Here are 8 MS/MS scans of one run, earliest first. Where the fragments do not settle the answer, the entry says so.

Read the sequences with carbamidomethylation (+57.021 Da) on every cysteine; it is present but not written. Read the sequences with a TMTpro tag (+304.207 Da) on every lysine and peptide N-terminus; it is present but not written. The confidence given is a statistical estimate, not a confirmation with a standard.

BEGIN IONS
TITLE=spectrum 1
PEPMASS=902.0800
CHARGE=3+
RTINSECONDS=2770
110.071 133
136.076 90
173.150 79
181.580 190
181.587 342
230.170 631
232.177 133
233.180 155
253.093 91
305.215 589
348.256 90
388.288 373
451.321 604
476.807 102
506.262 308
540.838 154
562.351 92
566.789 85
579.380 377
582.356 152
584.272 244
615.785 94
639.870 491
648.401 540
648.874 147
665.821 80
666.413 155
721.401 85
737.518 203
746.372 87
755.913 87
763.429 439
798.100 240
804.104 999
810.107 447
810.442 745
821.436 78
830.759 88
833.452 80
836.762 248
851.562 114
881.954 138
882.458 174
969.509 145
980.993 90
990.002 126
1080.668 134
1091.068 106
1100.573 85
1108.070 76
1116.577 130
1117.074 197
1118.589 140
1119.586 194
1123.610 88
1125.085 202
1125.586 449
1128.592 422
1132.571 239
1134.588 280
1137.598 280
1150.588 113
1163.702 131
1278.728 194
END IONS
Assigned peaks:
- immonium H, 110.071
- immonium Y, 136.076
- intact tag, 305.215
- y1, 451.321
- b3^2+, 476.807
- b4^2+, 540.838
- y2-NH3, 562.351
- y2, 579.380
- b5-H3PO4^2+, 582.356
- b6-H3PO4^2+, 639.870
- y3-H3PO4, 648.401
- b7-H3PO4^2+, 721.401
- b1, 737.518
- y3, 746.372
- y4-H3PO4, 763.429
- b2, 851.562
- b4, 1080.668
- b5-H3PO4, 1163.702
- b6-H3PO4, 1278.728
What it could be:
#1 KNTQT(+79.97)DYS(+79.97)HDS(+79.97)QK - 90%
#2 KNTQT(+79.97)DY(+79.97)SHDS(+79.97)QK - 5%
These differ only in where the modification sits.

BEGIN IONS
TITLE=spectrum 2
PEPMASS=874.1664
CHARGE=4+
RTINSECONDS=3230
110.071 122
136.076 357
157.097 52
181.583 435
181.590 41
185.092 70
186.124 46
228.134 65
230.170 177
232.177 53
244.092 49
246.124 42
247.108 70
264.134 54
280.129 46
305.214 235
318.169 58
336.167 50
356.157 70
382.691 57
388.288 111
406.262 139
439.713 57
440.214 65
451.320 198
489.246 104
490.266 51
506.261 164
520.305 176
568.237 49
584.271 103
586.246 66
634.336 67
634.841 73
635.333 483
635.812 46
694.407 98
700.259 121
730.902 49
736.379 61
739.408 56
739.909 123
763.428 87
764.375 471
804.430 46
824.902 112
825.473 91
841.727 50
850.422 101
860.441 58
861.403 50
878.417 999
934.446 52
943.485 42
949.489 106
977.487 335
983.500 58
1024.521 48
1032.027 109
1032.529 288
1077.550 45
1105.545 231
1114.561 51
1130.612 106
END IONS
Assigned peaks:
- immonium H, 110.071
- immonium Y, 136.076
- internal PS-CO, 157.097
- internal PS, 185.092
- internal VQ, 228.134
- internal EN, 244.092
- intact tag, 305.214
- internal PSGN, 356.157
- b1, 406.262
- y1, 451.320
- b2, 520.305
- internal PSGNTE, 586.246
- b3, 635.333
- y3, 694.407
- a4, 736.379
- y4-H3PO4, 763.428
- b4, 764.375
- a5, 850.422
- y4, 861.403
- b5, 878.417
- a6, 949.489
- b6, 977.487
- a7, 1077.550
- b7, 1105.545
What it could be:
#1 TNDENVQYPSGNTEPIHGIM(+15.99)NS(+79.97)NEK at M+1 - 90%

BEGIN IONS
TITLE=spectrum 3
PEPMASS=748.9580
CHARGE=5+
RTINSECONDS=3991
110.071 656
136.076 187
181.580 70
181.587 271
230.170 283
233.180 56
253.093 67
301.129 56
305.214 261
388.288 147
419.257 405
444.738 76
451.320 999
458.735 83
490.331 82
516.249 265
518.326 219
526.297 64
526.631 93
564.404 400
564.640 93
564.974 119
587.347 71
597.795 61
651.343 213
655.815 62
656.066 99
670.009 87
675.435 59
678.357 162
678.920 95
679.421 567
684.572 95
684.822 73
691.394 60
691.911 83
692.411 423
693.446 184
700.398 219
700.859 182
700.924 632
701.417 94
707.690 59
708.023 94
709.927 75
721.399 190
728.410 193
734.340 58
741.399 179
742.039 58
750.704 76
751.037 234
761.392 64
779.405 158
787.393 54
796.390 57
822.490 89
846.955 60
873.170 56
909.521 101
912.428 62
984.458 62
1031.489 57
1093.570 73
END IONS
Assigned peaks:
- immonium H, 110.071
- immonium Y, 136.076
- internal HD, 253.093
- internal HY, 301.129
- intact tag, 305.214
- b1, 419.257
- y1, 451.320
- b5^2+, 458.735
- a2, 490.331
- b6^2+, 516.249
- b2, 518.326
- b8^3+, 526.297
- b8^3+ isotope, 526.631
- y2, 564.404
- b9^3+, 564.640
- b9^3+ isotope, 564.974
- y3-H2O, 675.435
- b3, 678.357
- y3, 693.446
- b13^3+, 707.690
- b13^3+ isotope, 708.023
- b14^3+, 750.704
- b4-H2O, 761.392
- b4, 779.405
- b15^3+, 796.390
- y4, 822.490
- y5, 909.521
- b6, 1031.489
- y7-H3PO4, 1093.570
What it could be:
#1 NVCTHDIKDEGENEHYS(+79.97)DSEEIK - 85%
#2 NVCTHDIKDEGENEHY(+79.97)SDSEEIK - 10%
These differ only in where the modification sits.

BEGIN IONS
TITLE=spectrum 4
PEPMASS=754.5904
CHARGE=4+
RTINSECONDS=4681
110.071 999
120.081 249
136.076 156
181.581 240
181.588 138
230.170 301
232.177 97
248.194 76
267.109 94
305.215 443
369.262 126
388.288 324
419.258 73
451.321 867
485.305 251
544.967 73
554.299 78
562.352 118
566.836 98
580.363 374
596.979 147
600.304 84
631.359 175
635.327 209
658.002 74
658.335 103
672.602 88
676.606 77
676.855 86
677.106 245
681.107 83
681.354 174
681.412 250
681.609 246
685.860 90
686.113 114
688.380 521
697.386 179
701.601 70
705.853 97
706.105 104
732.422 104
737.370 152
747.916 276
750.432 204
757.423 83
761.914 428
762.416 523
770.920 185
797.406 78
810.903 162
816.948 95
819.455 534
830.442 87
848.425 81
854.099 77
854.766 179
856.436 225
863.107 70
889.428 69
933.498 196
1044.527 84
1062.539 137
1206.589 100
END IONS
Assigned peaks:
- immonium H, 110.071
- immonium F, 120.081
- immonium Y, 136.076
- internal HE, 267.109
- intact tag, 305.215
- b1^2+, 369.262
- y1, 451.321
- b3-H3PO4^2+, 485.305
- y2-H2O, 562.352
- b4-H3PO4^2+, 566.836
- y2, 580.363
- b5-H3PO4^2+, 631.359
- y3, 681.412
- b6-H3PO4^2+, 688.380
- b6^2+, 737.370
- y4-H3PO4, 750.432
- b7-H3PO4^2+, 761.914
- b7-H3PO4^2+ isotope, 762.416
- b7^2+, 810.903
- b8-H3PO4^2+, 830.442
What it could be:
#1 KYS(+79.97)YENFHENS(+79.97)S(+79.97)TEK - 98%

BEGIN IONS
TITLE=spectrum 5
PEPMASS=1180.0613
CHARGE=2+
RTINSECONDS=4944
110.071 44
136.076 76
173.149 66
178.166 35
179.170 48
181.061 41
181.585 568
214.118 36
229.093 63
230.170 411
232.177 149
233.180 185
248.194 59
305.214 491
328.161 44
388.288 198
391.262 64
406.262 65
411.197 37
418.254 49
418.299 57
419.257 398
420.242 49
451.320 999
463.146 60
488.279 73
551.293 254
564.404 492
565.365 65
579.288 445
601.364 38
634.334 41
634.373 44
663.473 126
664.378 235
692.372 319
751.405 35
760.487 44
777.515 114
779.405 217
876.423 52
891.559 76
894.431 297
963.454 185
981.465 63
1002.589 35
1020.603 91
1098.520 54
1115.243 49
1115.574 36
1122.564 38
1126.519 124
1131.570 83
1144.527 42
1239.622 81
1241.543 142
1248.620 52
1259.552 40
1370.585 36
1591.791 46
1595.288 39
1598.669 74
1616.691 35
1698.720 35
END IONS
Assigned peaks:
- immonium Y, 136.076
- internal NV, 214.118
- internal NN, 229.093
- intact tag, 305.214
- internal NNV, 328.161
- a1, 391.262
- b1, 419.257
- y1, 451.320
- a2, 551.293
- y2, 564.404
- b2, 579.288
- y3, 663.473
- a3, 664.378
- b3, 692.372
- a4, 751.405
- y4-NH3, 760.487
- y4, 777.515
- b4, 779.405
- b5-H2O, 876.423
- y5, 891.559
- b5, 894.431
- b6-H3PO4, 963.454
- y6-H2O, 1002.589
- y6, 1020.603
- b7-H3PO4, 1126.519
- b8-H3PO4, 1241.543
- b9-H3PO4, 1370.585
- b11-H3PO4, 1598.669
What it could be:
#1 NCLSDS(+79.97)YDENNVIK - 99%

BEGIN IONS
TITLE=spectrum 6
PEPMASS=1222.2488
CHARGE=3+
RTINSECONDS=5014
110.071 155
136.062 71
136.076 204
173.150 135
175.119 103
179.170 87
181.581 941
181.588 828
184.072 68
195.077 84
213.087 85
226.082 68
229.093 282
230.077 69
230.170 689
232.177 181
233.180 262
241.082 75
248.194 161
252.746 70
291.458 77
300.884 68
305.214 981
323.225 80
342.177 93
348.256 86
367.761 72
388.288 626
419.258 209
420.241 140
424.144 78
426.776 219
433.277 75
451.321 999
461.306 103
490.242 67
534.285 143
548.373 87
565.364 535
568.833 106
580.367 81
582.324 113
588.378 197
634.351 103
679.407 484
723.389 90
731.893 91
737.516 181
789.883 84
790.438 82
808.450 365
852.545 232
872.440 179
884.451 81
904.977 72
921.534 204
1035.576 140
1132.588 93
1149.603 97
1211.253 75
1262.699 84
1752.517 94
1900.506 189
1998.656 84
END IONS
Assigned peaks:
- intact tag, 305.214
- internal LNN, 342.177
- b2^2+, 426.776
- y1, 451.321
- y2, 565.364
- b5-H3PO4^2+, 568.833
- y3, 679.407
- y10-H2O^2+, 723.389
- b1, 737.516
- b8^2+, 789.883
- y4-H2O, 790.438
- y4, 808.450
- b2, 852.545
- y5, 921.534
- y6, 1035.576
- y7-NH3, 1132.588
- y8, 1262.699
What it could be:
#1 KDS(+79.97)NTSEQLNNS(+79.97)N(+0.98)NSLNNLENNK - 20%
#2 KDS(+79.97)NTSEQLN(+0.98)NS(+79.97)NNSLNNLENNK - 20%
#3 KDS(+79.97)NTSEQLNN(+0.98)S(+79.97)NNSLNNLENNK - 15%
#4 KDS(+79.97)NTSEQLNNS(+79.97)NN(+0.98)SLNNLENNK - 10%

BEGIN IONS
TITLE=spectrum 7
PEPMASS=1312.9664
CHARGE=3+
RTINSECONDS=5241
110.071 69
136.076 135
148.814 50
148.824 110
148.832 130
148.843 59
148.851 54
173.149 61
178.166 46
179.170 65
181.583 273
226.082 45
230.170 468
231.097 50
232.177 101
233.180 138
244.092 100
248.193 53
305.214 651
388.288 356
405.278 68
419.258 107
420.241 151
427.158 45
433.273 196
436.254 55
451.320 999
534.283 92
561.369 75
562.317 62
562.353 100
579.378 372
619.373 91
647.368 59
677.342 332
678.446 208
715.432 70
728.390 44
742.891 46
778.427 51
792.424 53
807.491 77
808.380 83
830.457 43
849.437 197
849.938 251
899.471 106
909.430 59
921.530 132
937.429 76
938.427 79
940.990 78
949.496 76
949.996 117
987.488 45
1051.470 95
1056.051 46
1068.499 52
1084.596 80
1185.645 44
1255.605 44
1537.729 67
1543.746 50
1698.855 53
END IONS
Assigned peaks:
- immonium Y, 136.076
- internal EN-H2O, 226.082
- internal TE, 231.097
- internal EN, 244.092
- intact tag, 305.214
- a1, 405.278
- b1, 433.273
- y1, 451.320
- y6-NH3^2+, 534.283
- y2-H2O, 561.369
- b2, 562.317
- y2-NH3, 562.353
- y2, 579.378
- b3, 677.342
- y3, 678.446
- y4, 807.491
- b4, 808.380
- b9^2+, 849.437
- b9^2+ isotope, 849.938
- a5, 909.430
- y5, 921.530
- b5, 937.429
- b5 isotope, 938.427
- b11-NH3^2+, 940.990
- b11^2+, 949.496
- b11^2+ isotope, 949.996
- b6, 1051.470
- b13^2+, 1056.051
- y6, 1084.596
- y7, 1185.645
What it could be:
#1 QEDMENKVDVTVNES(+79.97)N(+0.98)TETYNEVQK - 55%
#2 QEDMENKVDVTVNES(+79.97)NTETYNEVQK at M+1 - 15%
#3 QEDMENKVDVTVN(+0.98)ES(+79.97)NTETYNEVQK - 10%
#4 QEDMEN(+0.98)KVDVTVNES(+79.97)NTETYNEVQK - 5%
Deamidation and a 13C precursor both add about 1 Da.

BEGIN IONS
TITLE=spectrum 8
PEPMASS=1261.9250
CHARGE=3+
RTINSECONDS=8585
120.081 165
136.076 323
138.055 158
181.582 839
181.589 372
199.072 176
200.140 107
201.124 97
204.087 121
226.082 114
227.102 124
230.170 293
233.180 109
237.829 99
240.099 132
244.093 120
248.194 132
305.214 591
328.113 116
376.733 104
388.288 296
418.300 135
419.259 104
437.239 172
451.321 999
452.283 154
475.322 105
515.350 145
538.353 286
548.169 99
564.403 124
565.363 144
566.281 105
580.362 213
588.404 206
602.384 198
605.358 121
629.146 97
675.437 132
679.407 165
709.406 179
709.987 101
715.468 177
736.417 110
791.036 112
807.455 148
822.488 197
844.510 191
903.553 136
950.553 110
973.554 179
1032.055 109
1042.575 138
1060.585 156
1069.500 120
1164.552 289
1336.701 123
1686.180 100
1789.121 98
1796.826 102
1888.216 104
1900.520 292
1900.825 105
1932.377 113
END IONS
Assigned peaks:
- immonium F, 120.081
- intact tag, 305.214
- y1, 451.321
- b2, 515.350
- y2, 580.362
- b3, 602.384
- y3, 709.406
- b4, 715.468
- y4, 822.488
- b5, 844.510
- y5, 950.553
- b6, 973.554
- b7-H2O, 1042.575
- b7, 1060.585
- b9, 1336.701
What it could be:
#1 PLSIEESFENS(+79.97)EESEESVADIQQLEEK - 35%
#2 PLSIEESFENSEES(+79.97)EESVADIQQLEEK - 30%
#3 PLSIEESFENSEESEES(+79.97)VADIQQLEEK - 25%
These differ only in where the modification sits.

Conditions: Species: Plasmodium falciparum 3D7. The study examines how stimulation loop phosphorylation (T695) and cGMP binding regulate the Plasmodium falciparum cGMP-dependent protein kinase PKG during egress. Schizonts from a PKG-GFP control line and rapamycin-treated T695A and T695E mutant lines were synchronised with compound 2, released for 15 minutes, and profiled by TMTpro 18-plex phosphoproteomics. All conditions are mixed in each run. Cleaved with trypsin. Mass spectrometer Orbitrap Eclipse, fragmentation HCD.